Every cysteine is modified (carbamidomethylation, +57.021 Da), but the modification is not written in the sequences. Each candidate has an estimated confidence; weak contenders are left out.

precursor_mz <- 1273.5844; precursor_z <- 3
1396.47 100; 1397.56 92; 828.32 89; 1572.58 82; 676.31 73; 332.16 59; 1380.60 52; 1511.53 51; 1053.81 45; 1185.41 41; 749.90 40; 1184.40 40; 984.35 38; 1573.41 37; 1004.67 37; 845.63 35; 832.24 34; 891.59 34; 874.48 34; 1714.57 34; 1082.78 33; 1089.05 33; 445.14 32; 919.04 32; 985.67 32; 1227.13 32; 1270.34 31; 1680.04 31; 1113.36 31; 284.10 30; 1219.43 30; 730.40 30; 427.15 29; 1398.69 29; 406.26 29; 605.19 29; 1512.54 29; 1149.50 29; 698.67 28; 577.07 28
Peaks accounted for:
| m/z | ion |
|---|---|
| 332.16 | b_3 |
| 406.26 | y_4 |
| 427.15 | b_4-H2O |
| 445.14 | b_4 |
| 577.07 | a_5 |
| 605.19 | b_5 |
| 676.31 | b_6 |
| 698.67 | y_14(2+) |
| 828.32 | y_8 |
| 845.63 | b_15(2+) |
| 919.04 | b_16(2+) |
| 984.35 | y_10 |
| 1053.81 | b_19(2+) |
| 1089.05 | b_20(2+) |
| 1113.36 | y_11 |
| 1184.40 | y_12 |
| 1380.60 | y_26(2+) |
| 1396.47 | y_14 |
| 1397.56 | y_14 isotope |
| 1511.53 | y_15 |
| 1512.54 | y_15 isotope |
| 1572.58 | y_30(2+) |
Call: EAMLCAPATDNRMDLFLGVAMDPDAEGVYTTGTSAK (90%)
PTMs: only the fixed ones | Theoretical neutral mass: 3817.7307 Da | Intensity explained: 64% | Backbone bonds with an ion: 16 of 35 | Protein match: Uncharacterized protein (HMPREF0389_00797, D6GQ22) | Species: Filifactor alocis | Precursor neutral mass: 3817.731 Da

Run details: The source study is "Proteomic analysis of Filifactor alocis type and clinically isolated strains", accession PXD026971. The sample was sourced from Filifactor alocis. Experimental condition: material: cells; medium: fastidious anaerobe agar; time: 3 days; extract: tryptic digest (PreOmics iST). The protein sample was treated with trypsin for digestion. Fragmentation by HCD; spectra measured on Orbitrap Fusion. Expect fragment mass errors of up to 0.5 m/z.